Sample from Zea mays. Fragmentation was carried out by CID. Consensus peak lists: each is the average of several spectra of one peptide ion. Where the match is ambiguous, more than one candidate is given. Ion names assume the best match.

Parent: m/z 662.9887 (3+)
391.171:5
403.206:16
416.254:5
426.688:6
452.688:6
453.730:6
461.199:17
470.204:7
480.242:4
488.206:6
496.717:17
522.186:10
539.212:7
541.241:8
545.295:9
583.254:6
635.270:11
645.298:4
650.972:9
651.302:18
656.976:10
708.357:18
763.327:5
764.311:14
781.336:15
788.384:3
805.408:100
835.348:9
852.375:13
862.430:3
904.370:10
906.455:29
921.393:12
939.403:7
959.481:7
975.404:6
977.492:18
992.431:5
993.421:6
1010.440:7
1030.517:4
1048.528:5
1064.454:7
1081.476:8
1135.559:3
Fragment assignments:
416.254 y3 +LQR
545.295 y4 +E
708.357 y5 +Y
805.408 y6 +P
403.206 y6²⁺
906.455 y7 +T
453.730 y7²⁺
977.492 y8 +A
1048.528 y9 +A
1135.559 y10 +S
539.212 b5
781.336 b7 +IE
391.171 b7²⁺
852.375 b8 +A
426.688 b8²⁺
939.403 b9 +S
470.204 b9²⁺
1010.440 b10 +A
1081.476 b11 +A
541.241 b11²⁺
788.384 y6-NH3
959.481 y8-H2O
480.242 y8-H2O²⁺
1030.517 y9-H2O
522.186 b5-NH3
635.270 b6-NH3
763.327 b7-H2O
764.311 b7-NH3
835.348 b8-NH3
921.393 b9-H2O
461.199 b9-H2O²⁺
992.431 b10-H2O
993.421 b10-NH3
496.717 b10-H2O²⁺
1064.454 b11-NH3
583.254 b12-NH3²⁺
656.976 p-H2O³⁺
Best hit: QHSGEIEASAATPYELQR [very strong]
Molecular formula: C84H131N25O31
Calculated monoisotopic mass: 1985.9443 Da
Protein: Large ribosomal subunit protein P3 (RPP3A, O24413)